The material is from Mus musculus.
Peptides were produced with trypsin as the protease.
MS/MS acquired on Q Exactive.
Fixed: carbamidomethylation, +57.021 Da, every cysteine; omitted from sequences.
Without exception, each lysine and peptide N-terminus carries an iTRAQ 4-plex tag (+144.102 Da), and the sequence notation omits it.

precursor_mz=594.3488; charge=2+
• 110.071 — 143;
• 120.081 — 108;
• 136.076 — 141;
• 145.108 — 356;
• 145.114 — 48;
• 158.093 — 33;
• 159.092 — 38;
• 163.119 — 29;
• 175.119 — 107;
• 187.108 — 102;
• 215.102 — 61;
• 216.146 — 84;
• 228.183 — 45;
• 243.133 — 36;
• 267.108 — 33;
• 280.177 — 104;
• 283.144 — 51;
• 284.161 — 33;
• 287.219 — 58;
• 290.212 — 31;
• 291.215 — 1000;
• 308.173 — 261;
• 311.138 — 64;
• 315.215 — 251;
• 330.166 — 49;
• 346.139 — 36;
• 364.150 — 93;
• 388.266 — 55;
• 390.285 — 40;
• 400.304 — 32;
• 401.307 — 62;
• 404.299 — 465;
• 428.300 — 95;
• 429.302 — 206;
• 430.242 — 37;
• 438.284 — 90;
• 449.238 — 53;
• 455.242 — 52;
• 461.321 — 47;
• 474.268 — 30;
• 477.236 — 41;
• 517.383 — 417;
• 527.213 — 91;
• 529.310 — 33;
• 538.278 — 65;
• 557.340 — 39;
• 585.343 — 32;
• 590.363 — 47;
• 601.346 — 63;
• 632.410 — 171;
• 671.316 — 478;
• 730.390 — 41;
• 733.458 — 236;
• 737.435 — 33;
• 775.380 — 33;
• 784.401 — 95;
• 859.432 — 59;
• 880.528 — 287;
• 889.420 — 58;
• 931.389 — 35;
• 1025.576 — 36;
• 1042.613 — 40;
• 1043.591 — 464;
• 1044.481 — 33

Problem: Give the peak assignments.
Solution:
291.215: y1 +K
404.299: y2 +I
517.383: y3 +I
632.410: y4 +D
733.458: y5 +T
880.528: y6 +F
308.173: b1 +Y
455.242: b2 +F
671.316: b4 +TD
784.401: b5 +I
538.278: b3-18
280.177: a1
585.343: precursor-18^2
330.166: int TDI
346.139: int FTD-18
364.150: int FTD
477.236: int FTDI
120.081: F immonium
136.076: Y immonium
145.108: intact tag

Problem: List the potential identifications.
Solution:
* YFTDIIK, probability 0.99